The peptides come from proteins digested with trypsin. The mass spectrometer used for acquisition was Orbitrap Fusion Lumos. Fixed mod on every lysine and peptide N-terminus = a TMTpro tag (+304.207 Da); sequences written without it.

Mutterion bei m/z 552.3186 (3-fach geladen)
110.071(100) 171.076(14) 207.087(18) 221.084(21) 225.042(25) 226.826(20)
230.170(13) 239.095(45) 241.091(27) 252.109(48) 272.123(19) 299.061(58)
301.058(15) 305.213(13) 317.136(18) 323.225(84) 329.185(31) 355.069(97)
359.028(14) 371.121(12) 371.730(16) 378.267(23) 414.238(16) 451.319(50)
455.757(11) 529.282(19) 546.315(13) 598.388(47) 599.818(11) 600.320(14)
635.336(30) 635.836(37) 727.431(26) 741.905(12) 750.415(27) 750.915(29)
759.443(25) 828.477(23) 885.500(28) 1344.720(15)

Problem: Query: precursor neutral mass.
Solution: 1653.934 Da = 3 × (m/z − 1.00728).

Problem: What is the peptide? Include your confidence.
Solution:
* HNTLGTEFK (prob. 0.99)

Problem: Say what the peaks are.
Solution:
451.32  y1
598.39  y2
727.43  y3
828.48  y4
885.50  y5
329.19  b3^2+
414.24  b5^2+
529.28  b7^2+
455.76  b6-H2O^2+
546.32  parent-H2O^3+
110.07  immonium H
305.21  cleaved tag

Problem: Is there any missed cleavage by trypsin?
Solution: None present.